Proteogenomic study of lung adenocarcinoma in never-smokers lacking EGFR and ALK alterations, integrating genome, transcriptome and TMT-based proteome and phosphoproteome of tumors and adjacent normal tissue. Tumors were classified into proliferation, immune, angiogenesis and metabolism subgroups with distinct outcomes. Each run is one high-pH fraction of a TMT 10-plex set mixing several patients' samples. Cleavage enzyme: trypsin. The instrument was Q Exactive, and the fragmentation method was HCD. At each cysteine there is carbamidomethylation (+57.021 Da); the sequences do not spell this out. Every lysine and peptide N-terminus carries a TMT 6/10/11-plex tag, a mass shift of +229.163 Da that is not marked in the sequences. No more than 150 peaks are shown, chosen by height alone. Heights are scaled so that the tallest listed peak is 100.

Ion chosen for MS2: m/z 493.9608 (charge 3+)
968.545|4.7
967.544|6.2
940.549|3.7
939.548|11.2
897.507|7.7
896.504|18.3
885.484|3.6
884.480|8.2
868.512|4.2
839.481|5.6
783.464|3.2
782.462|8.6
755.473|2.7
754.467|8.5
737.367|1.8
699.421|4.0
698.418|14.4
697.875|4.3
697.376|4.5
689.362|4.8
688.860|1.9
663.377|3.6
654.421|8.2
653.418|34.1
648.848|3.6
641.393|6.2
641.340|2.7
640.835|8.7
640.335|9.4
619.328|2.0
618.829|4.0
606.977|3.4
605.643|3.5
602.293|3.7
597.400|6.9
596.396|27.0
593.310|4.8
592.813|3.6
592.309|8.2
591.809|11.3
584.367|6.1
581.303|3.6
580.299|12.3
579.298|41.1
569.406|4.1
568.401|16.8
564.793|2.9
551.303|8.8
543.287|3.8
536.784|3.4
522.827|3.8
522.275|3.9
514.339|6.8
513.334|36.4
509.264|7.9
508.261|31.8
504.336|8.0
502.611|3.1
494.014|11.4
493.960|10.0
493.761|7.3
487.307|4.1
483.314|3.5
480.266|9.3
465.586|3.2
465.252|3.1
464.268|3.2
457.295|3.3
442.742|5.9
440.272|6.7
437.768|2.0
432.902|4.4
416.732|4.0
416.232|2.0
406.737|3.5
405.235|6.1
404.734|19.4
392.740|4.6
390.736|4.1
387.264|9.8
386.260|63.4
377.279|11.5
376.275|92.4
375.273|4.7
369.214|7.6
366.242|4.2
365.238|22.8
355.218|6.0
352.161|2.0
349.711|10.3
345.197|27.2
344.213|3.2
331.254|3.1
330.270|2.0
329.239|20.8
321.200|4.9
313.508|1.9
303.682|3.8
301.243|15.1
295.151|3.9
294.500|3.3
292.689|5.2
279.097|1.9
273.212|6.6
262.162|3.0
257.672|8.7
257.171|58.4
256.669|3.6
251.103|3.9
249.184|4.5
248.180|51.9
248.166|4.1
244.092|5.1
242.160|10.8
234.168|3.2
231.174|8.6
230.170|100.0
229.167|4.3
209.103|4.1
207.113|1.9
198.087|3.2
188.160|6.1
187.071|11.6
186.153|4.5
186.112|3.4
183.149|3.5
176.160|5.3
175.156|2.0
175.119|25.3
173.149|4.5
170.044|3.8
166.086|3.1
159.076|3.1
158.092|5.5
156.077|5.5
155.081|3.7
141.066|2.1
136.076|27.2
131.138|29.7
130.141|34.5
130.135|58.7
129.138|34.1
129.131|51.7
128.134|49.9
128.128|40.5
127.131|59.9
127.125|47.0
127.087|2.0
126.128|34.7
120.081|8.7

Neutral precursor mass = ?
1478.861 Da, where the mass equals 3 times (m/z − 1.00728).

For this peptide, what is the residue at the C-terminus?
Lysine [K].

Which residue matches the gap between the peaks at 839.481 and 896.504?
Observed 57.023, residue mass 57.021, matched to glycine (G).

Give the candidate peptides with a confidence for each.
VGPLGEGGAHK
Match probability: 0.99

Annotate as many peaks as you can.
m/z 126.128: tag reporter
m/z 127.125: tag reporter
m/z 127.131: tag reporter
m/z 128.128: tag reporter
m/z 128.134: tag reporter
m/z 129.131: tag reporter
m/z 129.138: tag reporter
m/z 130.135: tag reporter
m/z 130.141: tag reporter
m/z 131.138: tag reporter
m/z 230.170: cleaved tag
m/z 231.174: cleaved tag 13C
m/z 244.092: int(GEG)
m/z 257.171: y2(2+)
m/z 257.672: y2(2+) 13C
m/z 292.689: y3(2+)
m/z 301.243: a1
m/z 321.200: y4(2+)
m/z 329.239: b1
m/z 349.711: y5(2+)
m/z 376.275: y1
m/z 377.279: y1 13C
m/z 386.260: b2
m/z 387.264: b2 13C
m/z 442.742: y7(2+)
m/z 483.314: b3
m/z 493.960: precursor(3+)
m/z 513.334: y2
m/z 514.339: y2 13C
m/z 568.401: a4
m/z 569.406: a4 13C
m/z 584.367: y3
m/z 596.396: b4
m/z 597.400: b4 13C
m/z 641.393: y4
m/z 653.418: b5
m/z 654.421: b5 13C
m/z 698.418: y5
m/z 699.421: y5 13C
m/z 754.467: a6
m/z 755.473: a6 13C
m/z 782.462: b6
m/z 783.464: b6 13C
m/z 839.481: b7
m/z 868.512: a8
m/z 884.480: y7
m/z 885.484: y7 13C
m/z 896.504: b8
m/z 897.507: b8 13C
m/z 939.548: a9
m/z 940.549: a9 13C
m/z 967.544: b9
m/z 968.545: b9 13C

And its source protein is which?
Filamin-A (FLNA, P21333), residues 2230 to 2240 (other genes whose proteins hold it: 2).

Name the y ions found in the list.
y1, y2, y3, y4, y5 and y7.

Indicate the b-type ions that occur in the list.
b1, b2, b3, b4, b5, b6, b7, b8 and b9.